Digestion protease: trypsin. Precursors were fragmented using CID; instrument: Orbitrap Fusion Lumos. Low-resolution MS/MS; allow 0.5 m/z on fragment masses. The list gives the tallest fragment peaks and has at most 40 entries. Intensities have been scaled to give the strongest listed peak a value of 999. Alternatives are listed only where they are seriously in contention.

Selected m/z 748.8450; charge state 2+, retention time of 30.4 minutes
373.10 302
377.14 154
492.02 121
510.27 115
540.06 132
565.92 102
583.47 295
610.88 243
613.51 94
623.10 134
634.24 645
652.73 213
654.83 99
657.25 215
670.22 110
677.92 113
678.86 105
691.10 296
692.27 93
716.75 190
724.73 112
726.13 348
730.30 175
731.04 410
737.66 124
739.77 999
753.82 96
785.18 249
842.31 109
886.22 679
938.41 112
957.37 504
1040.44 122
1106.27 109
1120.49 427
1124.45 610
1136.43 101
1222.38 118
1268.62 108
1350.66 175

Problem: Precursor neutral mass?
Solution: In daltons, 1495.675, from (m/z − 1.00728) × 2.

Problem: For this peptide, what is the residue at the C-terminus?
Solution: Residue: lysine (K).

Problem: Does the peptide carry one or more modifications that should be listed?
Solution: Nope.

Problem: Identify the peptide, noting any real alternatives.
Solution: DNFYATQFHPEK [99%]

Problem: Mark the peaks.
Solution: 373.10 [y3] | 510.27 [y4] | 657.25 [y5] | 785.18 [y6] | 886.22 [y7] | 957.37 [y8] | 1120.49 [y9] | 634.24 [y10(2+)] | 377.14 [b3] | 540.06 [b4] | 1124.45 [b9] | 1350.66 [b11] | 1106.27 [b9-H2O] | 739.77 [parent-H2O(2+)]

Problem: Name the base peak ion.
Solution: The ion at m/z 739.77 is parent-H2O(2+), corresponding to the whole peptide after loss of water.

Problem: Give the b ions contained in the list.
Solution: b3, b4, b9 and b11.